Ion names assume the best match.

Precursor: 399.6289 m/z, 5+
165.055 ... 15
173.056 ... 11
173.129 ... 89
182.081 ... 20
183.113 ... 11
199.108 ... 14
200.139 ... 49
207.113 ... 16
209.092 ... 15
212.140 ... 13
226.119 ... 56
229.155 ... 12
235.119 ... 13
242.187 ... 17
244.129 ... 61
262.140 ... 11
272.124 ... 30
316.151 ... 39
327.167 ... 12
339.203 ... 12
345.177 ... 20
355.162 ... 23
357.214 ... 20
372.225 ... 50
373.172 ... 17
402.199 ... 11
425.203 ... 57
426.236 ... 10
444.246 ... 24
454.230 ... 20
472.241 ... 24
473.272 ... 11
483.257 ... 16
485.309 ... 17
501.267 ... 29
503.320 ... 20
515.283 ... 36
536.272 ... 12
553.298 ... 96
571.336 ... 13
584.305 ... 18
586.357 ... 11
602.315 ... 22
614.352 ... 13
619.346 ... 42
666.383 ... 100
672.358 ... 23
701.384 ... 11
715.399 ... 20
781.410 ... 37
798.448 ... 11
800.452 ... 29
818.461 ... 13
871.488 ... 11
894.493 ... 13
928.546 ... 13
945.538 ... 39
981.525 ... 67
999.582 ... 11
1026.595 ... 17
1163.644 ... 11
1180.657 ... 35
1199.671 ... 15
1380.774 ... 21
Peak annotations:
y(1) +Y: 182.081
y(3) +DK: 425.203
y(4) +K: 553.298
y(5) +L: 666.383
y(6) +D: 781.410
y(7) +I: 894.493
y(8) +S: 981.525
y(10) +AK: 1180.657
y(12) +TV: 1380.774
b(5): 515.283
b(6) +V: 614.352
b(7) +T: 715.399
y(4)-NH3: 536.272
a(6): 586.357
DGV internal: 272.124
SID internal: 316.151
TKD-H2O internal: 327.167
TKD internal: 345.177
DLK internal: 357.214
KDK internal: 372.225
DGVT internal: 373.172
TKDG internal: 402.199
KSID internal: 444.246
DLKD internal: 472.241
LKDK internal: 485.309
Suggested sequence: ITKDGVTVAKSIDLKDKY, probability 99%
Molecular formula: C89H152N22O29
Bonds covered: 11 of 17
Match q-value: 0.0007
Source protein: Chaperonin homolog Hsp-60, mitochondrial (hsp-60, P50140)
Location: 64-81
Taxon: Caenorhabditis elegans
Neutral mass: 1993.108 Da
Stretches of unproven order: I1-G5, A9-K10, D16-K17

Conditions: Sample source (organism): Caenorhabditis elegans. Sample conditions: strain: syp-4::ha(ie29); gfp::cosa-1(meIs8); genotype: HA-tagged SYP-4, GFP-tagged COSA-1; material: meiotic nuclei from germline; time: young adult (48 hours after L1); medium: peptone-enriched nematode growth medium with E. coli OP50; treatment: bait: anti-HA antibody (SYP-4::HA); extract: anti-HA immunoprecipitation, in-gel digestion. Cleavage enzyme: chymotrypsin.